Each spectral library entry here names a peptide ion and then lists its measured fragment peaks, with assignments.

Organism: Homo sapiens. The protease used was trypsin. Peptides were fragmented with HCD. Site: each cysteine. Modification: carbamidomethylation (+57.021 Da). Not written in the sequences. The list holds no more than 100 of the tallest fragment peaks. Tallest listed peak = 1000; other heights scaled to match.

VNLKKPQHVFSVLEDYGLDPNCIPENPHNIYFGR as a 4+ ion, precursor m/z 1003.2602
-----
- 1343.649 (1000) "y11",
- 1092.578 (702) "b19++ iso1",
- 914.433 (557) "y15++",
- 1005.535 (541),
- 1092.084 (382) "b19++",
- 147.076 (375),
- 672.328 (370) "y11++",
- 980.178 (293),
- 978.513 (273),
- 745.944 (263) "b13++",
- 868.488 (252) "b15++ iso1",
- 214.119 (252) "b2",
- 689.406 (246) "b12++",
- 721.863 (243),
- 949.515 (240) "b16++",
- 810.967 (223),
- 200.140 (221),
- 1161.671 (214),
- 1035.062 (213),
- 1057.503 (208) "y18++ iso1",
- 972.449 (200) "y16++ iso1",
- 978.155 (198),
- 129.102 (198),
- 977.171 (191),
- 542.272 (191) "y4",
- 977.853 (191),
- 1192.715 (186),
- 372.133 (180) "int(PNC)",
- 130.050 (171),
- 1261.074 (171),
- 110.072 (166) "immonium H",
- 867.979 (166) "b15++",
- 327.203 (163) "b3",
- 173.129 (161),
- 1187.710 (160),
- 1317.613 (160),
- 228.134 (159),
- 999.490 (153),
- 640.341 (151),
- 1034.578 (149) "b18++",
- 769.400 (146) "y6",
- 671.325 (145),
- 1335.191 (141),
- 810.481 (139) "b14++",
- 1117.544 (138) "y9",
- 522.822 (135) "b9++",
- 1138.525 (131) "y19++",
- 136.076 (130) "immonium Y",
- 300.129 (129),
- 1162.690 (128),
- 1057.003 (125) "y18++",
- 718.853 (124),
- 212.103 (120),
- 1043.525 (120),
- 784.410 (119),
- 485.219 (117) "int(PNCI)",
- 1484.673 (114),
- 101.071 (113) "immonium Q",
- 260.160 (112),
- 1189.776 (111),
- 1197.647 (110) "b21++",
- 201.123 (110),
- 1260.557 (109) "y21++",
- 1334.662 (107),
- 979.838 (106),
- 1186.688 (106),
- 1173.276 (106),
- 610.290 (105),
- 1191.290 (104),
- 971.947 (103) "y16++",
- 639.868 (103) "b11++",
- 968.524 (100),
- 906.437 (100),
- 1220.641 (100),
- 120.081 (99) "immonium F",
- 852.422 (99),
- 341.145 (98) "int(PEN)",
- 1340.645 (98),
- 1442.673 (97),
- 1039.495 (96),
- 413.210 (94),
- 1111.570 (94),
- 897.482 (92),
- 1047.547 (92),
- 1113.546 (91),
- 999.253 (90),
- 1110.529 (89),
- 640.852 (89),
- 809.392 (89),
- 133.127 (88),
- 213.159 (88),
- 596.349 (88) "b10++",
- 1045.500 (88),
- 908.381 (87),
- 696.878 (86),
- 1278.132 (86),
- 1196.032 (85) "y20++",
- 969.551 (84),
- 1136.522 (84),
- 281.125 (84)
-----
Chance of being right: 0.99